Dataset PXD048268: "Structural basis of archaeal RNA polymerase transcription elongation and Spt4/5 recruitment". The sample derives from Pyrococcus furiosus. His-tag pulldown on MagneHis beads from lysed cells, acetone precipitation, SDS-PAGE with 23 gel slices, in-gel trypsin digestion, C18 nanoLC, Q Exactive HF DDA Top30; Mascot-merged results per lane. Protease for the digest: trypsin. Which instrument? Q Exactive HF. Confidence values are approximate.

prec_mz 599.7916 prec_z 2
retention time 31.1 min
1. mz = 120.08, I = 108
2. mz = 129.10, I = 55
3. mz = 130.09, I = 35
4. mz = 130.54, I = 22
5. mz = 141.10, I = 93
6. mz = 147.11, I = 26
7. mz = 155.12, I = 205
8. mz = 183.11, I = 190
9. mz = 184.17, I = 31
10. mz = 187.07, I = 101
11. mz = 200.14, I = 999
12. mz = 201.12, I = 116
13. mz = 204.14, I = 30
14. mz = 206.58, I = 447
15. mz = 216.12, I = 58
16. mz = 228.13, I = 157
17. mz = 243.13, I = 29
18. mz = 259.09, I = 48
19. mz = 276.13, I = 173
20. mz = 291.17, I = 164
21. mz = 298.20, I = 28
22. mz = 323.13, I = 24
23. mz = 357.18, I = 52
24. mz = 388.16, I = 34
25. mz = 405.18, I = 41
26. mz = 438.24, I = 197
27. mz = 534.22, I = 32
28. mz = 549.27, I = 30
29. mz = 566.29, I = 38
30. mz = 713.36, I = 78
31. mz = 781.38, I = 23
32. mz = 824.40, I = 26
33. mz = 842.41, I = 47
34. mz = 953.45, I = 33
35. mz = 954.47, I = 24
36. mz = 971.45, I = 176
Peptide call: NIEEFQFSGK
Chance of being right: 0.99
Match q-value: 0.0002; Protein match: DUF35 domain-containing scaffold protein (acaC, Q51796); Location: 45-54; Organism: Pyrococcus furiosus
Peaks accounted for: 120.08 = F immonium | 129.10 = y1-H2O | 130.09 = y1-NH3 | 147.11 = y1 | 200.14 = a2 | 204.14 = y2 | 228.13 = b2 | 243.13 = internal IE | 259.09 = internal EE | 276.13 = internal FQ | 291.17 = y3 | 357.18 = b3 | 405.18 = internal EFQ | 438.24 = y4 | 534.22 = internal EEFQ | 549.27 = y5-NH3 | 566.29 = y5 | 713.36 = y6 | 824.40 = y7-H2O | 842.41 = y7 | 953.45 = y8-H2O | 971.45 = y8